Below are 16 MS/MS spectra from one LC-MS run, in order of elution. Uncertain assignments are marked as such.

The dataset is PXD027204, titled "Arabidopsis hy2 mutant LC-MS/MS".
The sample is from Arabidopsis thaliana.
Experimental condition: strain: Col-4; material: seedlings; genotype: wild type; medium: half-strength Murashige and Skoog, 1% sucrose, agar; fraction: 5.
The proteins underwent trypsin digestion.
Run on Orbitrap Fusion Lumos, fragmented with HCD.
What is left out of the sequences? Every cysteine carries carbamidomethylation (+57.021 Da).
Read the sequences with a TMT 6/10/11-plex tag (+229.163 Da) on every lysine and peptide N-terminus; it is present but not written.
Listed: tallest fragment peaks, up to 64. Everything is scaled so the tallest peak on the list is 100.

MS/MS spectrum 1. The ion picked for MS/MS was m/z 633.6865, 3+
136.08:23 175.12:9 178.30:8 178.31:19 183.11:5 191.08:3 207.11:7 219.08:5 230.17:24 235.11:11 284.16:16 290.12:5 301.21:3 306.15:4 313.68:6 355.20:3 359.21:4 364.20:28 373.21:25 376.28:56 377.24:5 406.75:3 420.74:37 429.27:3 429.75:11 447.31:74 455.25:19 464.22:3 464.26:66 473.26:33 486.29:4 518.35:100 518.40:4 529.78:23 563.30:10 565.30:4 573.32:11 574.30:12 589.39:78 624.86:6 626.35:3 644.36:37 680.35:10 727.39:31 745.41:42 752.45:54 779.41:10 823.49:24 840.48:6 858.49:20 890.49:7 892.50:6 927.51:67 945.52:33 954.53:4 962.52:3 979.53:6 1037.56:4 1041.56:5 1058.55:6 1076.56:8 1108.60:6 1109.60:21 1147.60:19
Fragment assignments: y1 +K = 376.28; y2 +A = 447.31; y3 +A = 518.35; y4 +A = 589.39; y5 +Y = 752.45; y6 +A = 823.49; y7 +M = 954.53; y8 +S = 1041.56; b1 +A = 301.21; b3 +GA = 429.27; b4 +G = 486.29; b5 +S = 573.32; b6 +A = 644.36; b7 +T = 745.41; b8 +L = 858.49; b9 +S = 945.52; b10 +M = 1076.56; b11 +A = 1147.60; b6-H2O = 626.35; b7-H2O = 727.39; b8-H2O = 840.48; b9-H2O = 927.51; b10-H2O = 1058.55; int. SM-CO = 191.08; int. AY-CO = 207.11; int. SM = 219.08; int. AY = 235.11; int. SMA = 290.12; int. AYA = 306.15; int. SATL = 373.21; imm Y = 136.08; tag ion = 230.17
Peptide: AGAGSATLSMAYAAAK (very strong)

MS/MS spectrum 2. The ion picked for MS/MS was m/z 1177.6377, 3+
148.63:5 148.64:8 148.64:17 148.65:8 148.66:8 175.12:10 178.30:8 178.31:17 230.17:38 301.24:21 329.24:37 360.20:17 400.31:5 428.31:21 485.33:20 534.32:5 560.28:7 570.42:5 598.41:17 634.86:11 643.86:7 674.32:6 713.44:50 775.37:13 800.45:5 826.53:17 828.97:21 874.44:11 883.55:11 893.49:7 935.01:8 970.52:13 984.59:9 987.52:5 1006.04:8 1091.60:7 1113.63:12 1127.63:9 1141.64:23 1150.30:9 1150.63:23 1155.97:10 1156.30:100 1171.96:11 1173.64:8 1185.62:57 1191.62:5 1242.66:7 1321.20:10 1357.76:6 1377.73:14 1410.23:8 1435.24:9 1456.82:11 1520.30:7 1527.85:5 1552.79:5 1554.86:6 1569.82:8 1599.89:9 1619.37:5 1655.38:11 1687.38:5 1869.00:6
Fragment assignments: y1 +R = 175.12; y3 +GQ = 360.20; y5 +AE = 560.28; y6 +N = 674.32; y7 +T = 775.37; y8 +V = 874.44; y9 +I = 987.52; y11 +PT = 1185.62; y13 +GK = 1599.89; y13(2+) = 800.45; y14(2+) +G = 828.97; y15(2+) +E = 893.49; b1 +V = 329.24; b2 +V = 428.31; b3 +G = 485.33; b4 +I = 598.41; b5 +D = 713.44; b6 +L = 826.53; b7 +G = 883.55; b8 +T = 984.59; b12 = 1357.76; b13 +V = 1456.82; b14 +A = 1527.85; b20(2+) = 1173.64; y16-CH4SO = 1869.00; a1 = 301.24; a2 = 400.31; a4 = 570.42; prec-CH4SO(3+) = 1156.30; prec-NH3(3+) = 1171.96; tag ion = 230.17
Peptide: VVGIDLGTTNSAVAAM[Oxidation]EGGKPTIVTNAEGQR (very strong)

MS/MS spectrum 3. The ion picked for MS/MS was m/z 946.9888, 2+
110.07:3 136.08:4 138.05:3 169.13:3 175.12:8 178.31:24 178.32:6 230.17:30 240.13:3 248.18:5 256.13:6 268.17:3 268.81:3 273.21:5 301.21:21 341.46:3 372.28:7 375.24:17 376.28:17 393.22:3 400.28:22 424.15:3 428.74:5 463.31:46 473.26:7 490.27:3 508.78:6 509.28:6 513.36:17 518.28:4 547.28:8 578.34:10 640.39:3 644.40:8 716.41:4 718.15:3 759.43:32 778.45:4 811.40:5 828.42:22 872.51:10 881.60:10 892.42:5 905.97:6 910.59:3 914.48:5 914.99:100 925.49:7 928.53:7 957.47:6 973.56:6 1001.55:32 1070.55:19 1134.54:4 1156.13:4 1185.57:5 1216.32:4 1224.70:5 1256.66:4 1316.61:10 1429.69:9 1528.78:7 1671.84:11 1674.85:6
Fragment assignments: y1 +R = 175.12; y3 +SL = 375.24; y4 +D = 490.27; y8 = 892.42; y10 +LE = 1134.54; b1 +A = 301.21; b2 +V = 400.28; b3 +L = 513.36; b4 +M = 644.40; b5 +D = 759.43; b6 +L = 872.51; b7 +E = 1001.55; y8-CH4SO = 828.42; y9-CH4SO = 957.47; y10-CH4SO = 1070.55; y11-CH4SO = 1185.57; y12-CH4SO = 1316.61; y13-CH4SO = 1429.69; y14-CH4SO = 1528.78; a1 = 273.21; a2 = 372.28; a7 = 973.56; prec-CH4SO(2+) = 914.99; int. PGT = 256.13; tag ion = 230.17
Peptide: AVLMDLEPGTM[Oxidation]DSLR (weak) / AVLMDLEPGTM[Oxidation]DSIR (weak)
The sequence fits with Ile and with Leu.

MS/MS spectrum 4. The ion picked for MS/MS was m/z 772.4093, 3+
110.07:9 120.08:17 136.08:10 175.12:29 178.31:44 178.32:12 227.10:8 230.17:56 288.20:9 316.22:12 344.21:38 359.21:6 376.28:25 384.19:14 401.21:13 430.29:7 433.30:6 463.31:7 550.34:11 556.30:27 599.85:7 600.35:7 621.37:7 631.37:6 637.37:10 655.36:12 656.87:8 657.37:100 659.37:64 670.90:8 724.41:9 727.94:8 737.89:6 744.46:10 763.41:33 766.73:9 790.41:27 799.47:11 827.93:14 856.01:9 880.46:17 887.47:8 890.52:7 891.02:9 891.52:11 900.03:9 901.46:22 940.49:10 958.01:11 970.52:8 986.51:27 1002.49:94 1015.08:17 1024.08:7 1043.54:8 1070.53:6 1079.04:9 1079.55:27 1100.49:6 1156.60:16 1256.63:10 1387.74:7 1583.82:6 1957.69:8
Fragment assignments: y1 +R = 175.12; y3 +PE = 401.21; y6 +EFI = 790.41; y8 +PD = 1002.49; y10(2+) +KD = 737.89; y12(2+) +VW = 880.46; y14(2+) +PD = 986.51; b1 +N = 344.21; b3 +PD = 556.30; b4 +V = 655.36; b6(2+) +WK = 599.85; b7(2+) +D = 657.37; b9(2+) +PD = 763.41; b10(2+) +E = 827.93; b11(2+) +F = 901.46; b12(2+) +I = 958.01; y3-NH3 = 384.19; y9-NH3 = 1100.49; a1 = 316.22; prec-NH3(3+) = 766.73; int. PE = 227.10; int. PDVWKD = 970.52; imm F = 120.08; tag ion = 230.17; b6(2+) isotope = 600.35
Peptide: NPDVWKDPDEFIPER (very strong)

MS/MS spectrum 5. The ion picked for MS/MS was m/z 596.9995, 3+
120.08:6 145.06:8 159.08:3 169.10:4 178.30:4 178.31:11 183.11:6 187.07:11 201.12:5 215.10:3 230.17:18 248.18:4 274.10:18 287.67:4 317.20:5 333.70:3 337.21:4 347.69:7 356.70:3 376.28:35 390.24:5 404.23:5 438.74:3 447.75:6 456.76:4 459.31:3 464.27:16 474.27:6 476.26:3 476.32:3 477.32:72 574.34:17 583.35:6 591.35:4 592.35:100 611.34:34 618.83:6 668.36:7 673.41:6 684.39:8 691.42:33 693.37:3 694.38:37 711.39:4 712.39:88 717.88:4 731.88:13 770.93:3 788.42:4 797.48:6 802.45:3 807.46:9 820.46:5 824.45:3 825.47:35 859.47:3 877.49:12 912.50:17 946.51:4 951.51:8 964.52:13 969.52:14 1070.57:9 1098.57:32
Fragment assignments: y1 +K = 376.28; y2 +T = 477.32; y3 +D = 592.35; y4 +V = 691.42; y5 +E = 820.46; y6 +G = 877.49; y7 +S = 964.52; b1 +S = 317.20; b2 +F = 464.27; b3 +F = 611.34; b4 +T = 712.39; b5 +I = 825.47; b6 +S = 912.50; b7 +G = 969.52; b8 +E = 1098.57; y2-H2O = 459.31; y3-H2O = 574.34; y3-H2O(2+) = 287.67; y4-H2O = 673.41; y4-H2O(2+) = 337.21; y5-H2O = 802.45; y6-H2O = 859.47; y7-H2O = 946.51; b4-H2O = 694.38; b5-H2O = 807.46; b7-H2O = 951.51; a3 = 583.35; a4 = 684.39; a5 = 797.48; a8 = 1070.57; int. SG = 145.06; int. GE-CO = 159.08; int. IS-H2O = 183.11; int. GE = 187.07; int. IS = 201.12; int. VD = 215.10; int. SGE = 274.10; imm F = 120.08; tag ion = 230.17
Peptide: SFFTISGEVDTK (very strong)

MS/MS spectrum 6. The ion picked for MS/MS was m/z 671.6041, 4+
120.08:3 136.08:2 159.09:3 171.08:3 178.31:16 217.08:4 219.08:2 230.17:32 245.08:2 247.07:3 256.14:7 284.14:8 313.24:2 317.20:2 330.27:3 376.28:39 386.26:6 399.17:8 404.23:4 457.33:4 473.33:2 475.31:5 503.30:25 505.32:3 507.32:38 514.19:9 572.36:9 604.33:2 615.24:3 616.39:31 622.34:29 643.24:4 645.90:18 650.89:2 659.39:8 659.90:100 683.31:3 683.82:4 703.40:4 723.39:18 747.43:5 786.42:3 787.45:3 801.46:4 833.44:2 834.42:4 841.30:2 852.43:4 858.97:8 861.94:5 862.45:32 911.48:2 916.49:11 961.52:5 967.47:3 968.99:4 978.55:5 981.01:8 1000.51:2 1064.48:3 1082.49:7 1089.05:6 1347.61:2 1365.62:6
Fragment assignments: y1 +K = 376.28; y2 +M = 507.32; y3 +D = 622.34; y4 +T = 723.39; y5 +E = 852.43; y6 +D = 967.47; y7 +D = 1082.49; y9 +PW = 1365.62; y9(2+) = 683.31; y10(2+) +K = 861.94; y11(2+) +V = 911.48; y12(2+) +D = 968.99; b1 +S = 317.20; b2 +S = 404.23; b3 +V = 503.30; b4 +L = 616.39; b5 +M = 747.43; b6 +D = 862.45; b7 +V = 961.52; b8(2+) +K = 659.90; b10(2+) +PW = 801.46; b11(2+) +D = 858.97; b12(2+) +D = 916.49; b13(2+) +E = 981.01; b15(2+) +TD = 1089.05; y3-H2O = 604.33; y5-H2O = 834.42; y7-H2O = 1064.48; y9-H2O = 1347.61; b8-H2O(2+) = 650.89; a3 = 475.31; int. TD = 217.08; int. MD-CO = 219.08; int. DE = 245.08; int. MD = 247.07; int. PW-CO = 256.14; int. PW = 284.14; int. PWD = 399.17; int. VK = 457.33; int. PWDD = 514.19; int. DVK = 572.36; int. PWDDE = 643.24; int. MDVK = 703.40; imm W = 159.09; tag ion = 230.17; y9(2+) isotope = 683.82
Peptide: SSVLMDVKPWDDETDMK (very strong)

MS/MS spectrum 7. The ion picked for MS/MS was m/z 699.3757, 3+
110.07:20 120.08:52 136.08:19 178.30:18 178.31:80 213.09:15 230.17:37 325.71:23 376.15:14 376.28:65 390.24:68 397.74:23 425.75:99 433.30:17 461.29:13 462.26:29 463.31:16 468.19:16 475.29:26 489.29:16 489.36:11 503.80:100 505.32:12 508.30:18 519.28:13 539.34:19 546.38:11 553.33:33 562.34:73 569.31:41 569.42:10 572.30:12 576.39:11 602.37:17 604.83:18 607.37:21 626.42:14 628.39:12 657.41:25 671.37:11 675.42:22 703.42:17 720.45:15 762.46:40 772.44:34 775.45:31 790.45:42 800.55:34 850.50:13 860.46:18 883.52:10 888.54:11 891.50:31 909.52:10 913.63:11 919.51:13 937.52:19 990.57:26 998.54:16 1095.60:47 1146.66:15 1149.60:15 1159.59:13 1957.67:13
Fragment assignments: y4 = 572.30; y5 +V = 671.37; y9 = 1159.59; b3 +TTG = 489.29; b4 +L = 602.37; b5 +T = 703.42; b6 +S = 790.45; b7 +F = 937.52; b9 +PD = 1149.60; y4-CH4SO = 508.30; y5-CH4SO = 607.37; y6-CH4SO = 720.45; y7-CH4SO = 883.52; y8-CH4SO = 998.54; y9-CH4SO = 1095.60; b6-H2O = 772.44; b7-H2O = 919.51; a3 = 461.29; a5 = 675.42; a6 = 762.46; a7 = 909.52; imm H = 110.07; imm F = 120.08; imm Y = 136.08; tag ion = 230.17
Peptide: TTGLTSFPDYLVLHM[Oxidation]R (very strong)

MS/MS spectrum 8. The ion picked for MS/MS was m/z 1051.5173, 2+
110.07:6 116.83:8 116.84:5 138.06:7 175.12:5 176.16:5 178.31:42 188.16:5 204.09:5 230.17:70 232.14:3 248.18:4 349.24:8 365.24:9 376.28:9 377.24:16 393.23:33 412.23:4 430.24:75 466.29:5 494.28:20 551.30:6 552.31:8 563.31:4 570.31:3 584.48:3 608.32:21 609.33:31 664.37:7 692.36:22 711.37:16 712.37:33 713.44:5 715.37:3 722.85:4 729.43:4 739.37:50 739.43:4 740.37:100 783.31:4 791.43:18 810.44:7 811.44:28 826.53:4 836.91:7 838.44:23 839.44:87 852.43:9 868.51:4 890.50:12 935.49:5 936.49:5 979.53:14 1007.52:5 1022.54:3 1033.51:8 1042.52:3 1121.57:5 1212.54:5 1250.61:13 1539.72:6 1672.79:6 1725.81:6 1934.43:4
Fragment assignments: y1 +R = 175.12; y2 +G = 232.14; y4 +PT = 430.24; y7 +GID = 715.37; y8 +H = 852.43; y11 +CAE = 1212.54; y14 +EVV = 1539.72; y15 +W = 1725.81; b1 +F = 377.24; b2 +W = 563.31; b3 +E = 692.36; b4 +V = 791.43; b5 +V = 890.50; b7 +CA = 1121.57; b8 +E = 1250.61; b10(2+) +HG = 722.85; b12 +ID = 1672.79; b12(2+) = 836.91; y4-H2O = 412.23; a1 = 349.24; a3 = 664.37; prec-H2O(2+) = 1042.52; imm H = 110.07; tag ion = 230.17
Peptide: FWEVVCAEHGIDPTGR (very strong)

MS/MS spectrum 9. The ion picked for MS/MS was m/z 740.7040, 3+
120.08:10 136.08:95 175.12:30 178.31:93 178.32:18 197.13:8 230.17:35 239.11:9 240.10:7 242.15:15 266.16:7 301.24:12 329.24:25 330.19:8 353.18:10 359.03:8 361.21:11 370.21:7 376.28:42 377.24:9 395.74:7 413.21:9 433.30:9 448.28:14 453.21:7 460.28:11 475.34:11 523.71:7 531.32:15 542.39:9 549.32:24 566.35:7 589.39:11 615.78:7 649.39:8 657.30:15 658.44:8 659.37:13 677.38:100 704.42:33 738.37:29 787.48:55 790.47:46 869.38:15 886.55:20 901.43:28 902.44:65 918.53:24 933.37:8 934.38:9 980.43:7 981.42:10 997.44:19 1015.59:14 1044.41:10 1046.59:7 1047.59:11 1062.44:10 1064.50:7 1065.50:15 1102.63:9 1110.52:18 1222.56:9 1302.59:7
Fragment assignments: y1 +R = 175.12; y3 +YD = 453.21; y5 +GF = 657.30; y7 +EM[Oxidation] = 933.37; y10 +QLQ = 1302.59; b1 +F = 377.24; b2 +A = 448.28; b3 +T = 549.32; b4 +Q = 677.38; b5 +L = 790.47; b6 +Q = 918.53; b7 +Q = 1046.59; y7-CH4SO = 869.38; y8-CH4SO = 997.44; y8-NH3 = 1044.41; y9-CH4SO = 1110.52; b3-H2O = 531.32; b4-H2O = 659.37; a4 = 649.39; int. QLQ = 370.21; imm F = 120.08; imm Y = 136.08; tag ion = 230.17; y7 isotope = 934.38
Peptide: FATQLQQLQEM[Oxidation]GFYDR (very strong)

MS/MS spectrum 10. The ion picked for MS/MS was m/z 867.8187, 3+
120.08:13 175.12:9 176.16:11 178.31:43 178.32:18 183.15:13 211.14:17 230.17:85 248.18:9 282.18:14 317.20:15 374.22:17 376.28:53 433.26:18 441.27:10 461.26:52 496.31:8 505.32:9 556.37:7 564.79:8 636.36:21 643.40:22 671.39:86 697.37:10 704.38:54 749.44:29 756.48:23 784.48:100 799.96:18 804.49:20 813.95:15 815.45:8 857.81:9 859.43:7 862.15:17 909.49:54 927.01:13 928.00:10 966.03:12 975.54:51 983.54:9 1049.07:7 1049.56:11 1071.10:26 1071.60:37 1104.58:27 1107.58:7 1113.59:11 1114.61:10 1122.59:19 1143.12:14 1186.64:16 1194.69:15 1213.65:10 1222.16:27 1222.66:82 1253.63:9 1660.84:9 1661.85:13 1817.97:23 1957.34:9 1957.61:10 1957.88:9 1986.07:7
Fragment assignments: y1 +K = 376.28; y2 +E = 505.32; y3 +M = 636.36; y4 +I = 749.44; y6 +PE = 975.54; y7 +E = 1104.58; y9(2+) +FR = 704.38; y13 = 1817.97; y13(2+) = 909.49; y14(2+) +I = 966.03; y16(2+) +PL = 1071.10; y17(2+) +S = 1114.61; y18(2+) +G = 1143.12; b1 +S = 317.20; b2 +G = 374.22; b3 +S = 461.26; b5 +PL = 671.39; b6 +I = 784.48; b10 = 1194.69; b13(2+) +FRE = 813.95; b15(2+) +PE = 927.01; b16(2+) +I = 983.54; b17(2+) +M = 1049.07; b18(2+) +E = 1113.59; a3 = 433.26; a5 = 643.40; a6 = 756.48; prec-NH3(3+) = 862.15; int. PL-CO = 183.15; int. PL = 211.14; int. PLA = 282.18; imm F = 120.08; tag ion = 230.17; b17(2+) isotope = 1049.56; y16(2+) isotope = 1071.60
Peptide: SGSPLIPLAEFREPEIMEK (very strong)

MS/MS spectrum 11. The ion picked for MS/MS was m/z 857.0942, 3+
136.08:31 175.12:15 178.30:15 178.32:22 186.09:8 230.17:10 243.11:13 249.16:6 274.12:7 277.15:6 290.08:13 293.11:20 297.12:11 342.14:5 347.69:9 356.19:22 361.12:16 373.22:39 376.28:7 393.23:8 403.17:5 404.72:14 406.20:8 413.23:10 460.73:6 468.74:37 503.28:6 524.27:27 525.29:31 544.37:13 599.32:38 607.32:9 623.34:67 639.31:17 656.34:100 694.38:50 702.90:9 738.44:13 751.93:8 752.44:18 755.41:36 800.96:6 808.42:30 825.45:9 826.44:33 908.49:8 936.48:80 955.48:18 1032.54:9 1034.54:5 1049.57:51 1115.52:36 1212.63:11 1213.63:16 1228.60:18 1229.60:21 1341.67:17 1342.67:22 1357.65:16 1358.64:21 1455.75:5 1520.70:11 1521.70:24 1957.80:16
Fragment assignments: y1 +R = 175.12; y3 +PT = 373.22; y5 +PE = 599.32; y6 +G = 656.34; y7 +V = 755.41; y8 +A = 826.44; y9 +E = 955.48; y10 +C = 1115.52; y11 +L = 1228.60; y12 +E = 1357.65; y13 +Y = 1520.70; b1 +Y = 393.23; b2 +M = 524.27; b3 +V = 623.34; b4 +A = 694.38; b5 +N = 808.42; b6 +Q = 936.48; b7 +L = 1049.57; b8 +Y = 1212.63; b9 +E = 1341.67; y3-NH3 = 356.19; y6-NH3 = 639.31; y8-H2O(2+) = 404.72; b7-NH3 = 1032.54; a6 = 908.49; int. AN = 186.09; int. NQ = 243.11; int. LY-CO = 249.16; int. LC = 274.12; int. LY = 277.15; int. CE = 290.08; int. YE = 293.11; int. CEA = 361.12; int. ELC = 403.17; int. LYE = 406.20; imm Y = 136.08; tag ion = 230.17; y11 isotope = 1229.60; b9 isotope = 1342.67; y12 isotope = 1358.64
Peptide: YMVANQLYELCEAVGPEPTR (very strong)

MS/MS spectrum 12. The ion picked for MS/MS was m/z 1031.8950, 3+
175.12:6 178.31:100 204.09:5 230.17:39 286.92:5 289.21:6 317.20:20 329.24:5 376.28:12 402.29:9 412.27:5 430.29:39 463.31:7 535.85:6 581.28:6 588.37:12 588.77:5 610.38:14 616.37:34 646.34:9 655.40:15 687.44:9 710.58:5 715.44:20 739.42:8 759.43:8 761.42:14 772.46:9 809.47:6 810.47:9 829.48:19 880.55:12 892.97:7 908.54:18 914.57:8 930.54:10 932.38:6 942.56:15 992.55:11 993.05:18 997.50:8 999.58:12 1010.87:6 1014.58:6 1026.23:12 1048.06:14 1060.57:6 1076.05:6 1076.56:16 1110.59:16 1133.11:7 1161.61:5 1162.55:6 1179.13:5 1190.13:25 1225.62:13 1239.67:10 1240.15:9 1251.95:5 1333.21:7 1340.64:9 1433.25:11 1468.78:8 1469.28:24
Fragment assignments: y1 +K = 376.28; y2 +S = 463.31; y3 +F = 610.38; y4 +E = 739.42; y6 +EE = 997.50; y7 +L = 1110.59; y8 +D = 1225.62; y9 +D = 1340.64; y11(2+) +SK = 892.97; y14(2+) +PNV = 1048.06; y15(2+) +G = 1076.56; y16(2+) +I = 1133.11; y17(2+) +G = 1161.61; y18(2+) +G = 1190.13; y19(2+) +V = 1239.67; b1 +S = 317.20; b2 +L = 430.29; b3 +W = 616.37; b4 +V = 715.44; b5 +G = 772.46; b6 +G = 829.48; b7 +I = 942.56; b8 +G = 999.58; b15(2+) = 992.55; b2-H2O = 412.27; a1 = 289.21; a2 = 402.29; a3 = 588.37; a4 = 687.44; a7 = 914.57; prec-NH3(3+) = 1026.23; tag ion = 230.17; b15(2+) isotope = 993.05
Peptide: SLWVGGIGPNVSKDDLEEEFSK (very strong)

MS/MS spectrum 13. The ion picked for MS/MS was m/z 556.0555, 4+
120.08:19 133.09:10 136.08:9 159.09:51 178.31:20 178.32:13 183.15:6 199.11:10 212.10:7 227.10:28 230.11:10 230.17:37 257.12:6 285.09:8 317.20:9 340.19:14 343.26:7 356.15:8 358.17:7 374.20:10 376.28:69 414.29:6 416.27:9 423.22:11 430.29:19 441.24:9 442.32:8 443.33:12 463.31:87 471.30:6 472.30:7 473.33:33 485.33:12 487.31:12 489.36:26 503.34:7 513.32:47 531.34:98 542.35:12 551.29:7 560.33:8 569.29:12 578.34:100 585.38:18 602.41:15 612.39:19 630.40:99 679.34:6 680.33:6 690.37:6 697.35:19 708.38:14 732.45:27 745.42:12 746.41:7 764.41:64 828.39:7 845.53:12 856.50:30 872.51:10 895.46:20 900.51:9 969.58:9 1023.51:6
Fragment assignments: y1 +K = 376.28; y2 +S = 463.31; y3 +D = 578.34; y4 +W = 764.41; y5 +M = 895.46; y6 +Q = 1023.51; b1 +S = 317.20; b2 +L = 430.29; b3 +T = 531.34; b4 +V = 630.40; b6 +PE = 856.50; b7 +L = 969.58; y3-H2O = 560.33; y4-H2O = 746.41; y4-NH3(2+) = 374.20; b3-H2O = 513.32; b4-H2O = 612.39; a3 = 503.34; a4 = 602.41; int. PE-CO = 199.11; int. TQ-H2O = 212.10; int. PE = 227.10; int. TQ = 230.11; int. QQ = 257.12; int. PEL = 340.19; int. TQQ = 358.17; int. PELT = 441.24; int. PELTQ = 569.29; int. PELTQQ = 697.35; imm W = 159.09; tag ion = 230.17
Peptide: SLTVPELTQQMWDSK (very strong)

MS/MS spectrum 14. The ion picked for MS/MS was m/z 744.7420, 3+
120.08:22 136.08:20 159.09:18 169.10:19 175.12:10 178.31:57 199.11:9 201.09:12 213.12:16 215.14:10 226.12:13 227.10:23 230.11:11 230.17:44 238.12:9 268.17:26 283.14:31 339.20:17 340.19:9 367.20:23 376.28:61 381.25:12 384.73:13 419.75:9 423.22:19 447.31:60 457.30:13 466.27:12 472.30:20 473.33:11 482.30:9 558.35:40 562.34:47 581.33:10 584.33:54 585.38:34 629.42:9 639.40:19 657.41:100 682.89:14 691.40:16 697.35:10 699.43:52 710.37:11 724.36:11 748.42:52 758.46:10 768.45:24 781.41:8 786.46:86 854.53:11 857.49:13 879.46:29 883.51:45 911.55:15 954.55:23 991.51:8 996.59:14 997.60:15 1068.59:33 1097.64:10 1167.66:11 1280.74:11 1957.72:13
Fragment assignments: y1 +K = 376.28; y2 +A = 447.31; y3 +D = 562.34; y4 +W = 748.42; y5 +M = 879.46; b2 +NL = 457.30; b3 +T = 558.35; b4 +V = 657.41; b6 +PE = 883.51; b7 +L = 996.59; b8 +T = 1097.64; b4-H2O = 639.40; a4 = 629.42; int. PEL = 340.19; int. PELTQQ = 697.35; imm W = 159.09; tag ion = 230.17; b7 isotope = 997.60
Peptide: NLTVPELTQQMWDAK (very strong)

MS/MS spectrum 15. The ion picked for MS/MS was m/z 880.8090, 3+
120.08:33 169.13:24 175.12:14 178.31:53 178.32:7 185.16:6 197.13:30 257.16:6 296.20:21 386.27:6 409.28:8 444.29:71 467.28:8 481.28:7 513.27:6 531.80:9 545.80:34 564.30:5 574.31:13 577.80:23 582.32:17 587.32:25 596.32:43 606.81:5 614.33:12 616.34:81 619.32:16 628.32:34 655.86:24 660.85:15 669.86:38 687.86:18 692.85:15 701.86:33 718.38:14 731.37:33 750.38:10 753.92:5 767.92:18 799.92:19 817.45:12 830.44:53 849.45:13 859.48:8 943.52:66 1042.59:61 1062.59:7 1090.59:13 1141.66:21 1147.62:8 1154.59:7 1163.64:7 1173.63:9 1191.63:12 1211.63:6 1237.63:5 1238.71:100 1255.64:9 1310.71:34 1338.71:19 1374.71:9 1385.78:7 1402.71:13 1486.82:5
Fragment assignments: y1 +R = 175.12; y4 +GIV = 444.29; y6 +GD = 616.34; y7 +D = 731.37; y8 +V = 830.44; y9 +L = 943.52; y10 +V = 1042.59; y11 +V = 1141.66; y12 +P = 1238.71; y13 +F = 1385.78; y14 +T = 1486.82; b1 +R = 386.27; b6(2+) = 513.27; b7 +E = 1154.59; b7(2+) = 577.80; b8 +T = 1255.64; b8(2+) = 628.32; b9 +F = 1402.71; b9(2+) = 701.86; b10(2+) +P = 750.38; b11(2+) +V = 799.92; b12(2+) +V = 849.45; y2-NH3 = 257.16; b7-CH4SO = 1090.59; b8-CH4SO = 1191.63; b8-H2O = 1237.63; b8-H2O(2+) = 619.32; b9-CH4SO = 1338.71; b9-H2O(2+) = 692.85; a9 = 1374.71; prec-CH4SO(3+) = 859.48; int. PV-CO = 169.13; int. PV = 197.13; int. PVV = 296.20; int. PVVL = 409.28; imm F = 120.08
Peptide: RM[Oxidation]PTFFETFPVVLVDGDGIVR (very strong)

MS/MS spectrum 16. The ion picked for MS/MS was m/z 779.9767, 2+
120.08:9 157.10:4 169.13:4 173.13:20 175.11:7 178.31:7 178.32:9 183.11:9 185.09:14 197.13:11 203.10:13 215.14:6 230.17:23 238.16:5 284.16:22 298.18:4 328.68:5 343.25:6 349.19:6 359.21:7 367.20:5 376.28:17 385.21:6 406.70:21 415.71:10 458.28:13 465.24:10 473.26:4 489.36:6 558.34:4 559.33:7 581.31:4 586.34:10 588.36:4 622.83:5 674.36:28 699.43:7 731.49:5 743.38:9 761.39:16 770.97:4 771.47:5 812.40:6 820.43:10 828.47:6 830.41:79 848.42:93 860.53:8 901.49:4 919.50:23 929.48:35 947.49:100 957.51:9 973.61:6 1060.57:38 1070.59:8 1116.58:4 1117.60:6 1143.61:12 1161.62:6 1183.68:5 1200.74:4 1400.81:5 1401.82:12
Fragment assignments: y1 +K = 376.28; y2 +L = 489.36; y4 +EL = 731.49; y5 +E = 860.53; y6 +I = 973.61; y8 +NL = 1200.74; b1 +E = 359.21; b2 +N = 473.26; b3 +L = 586.34; b4 +I = 699.43; b5 +E = 828.47; b6 +E = 957.51; b7 +L = 1070.59; b8 +L = 1183.68; a3 = 558.34; prec-H2O(2+) = 770.97; prec-NH3(2+) = 771.47; tag ion = 230.17
Peptide: ENLIEELLK (strong)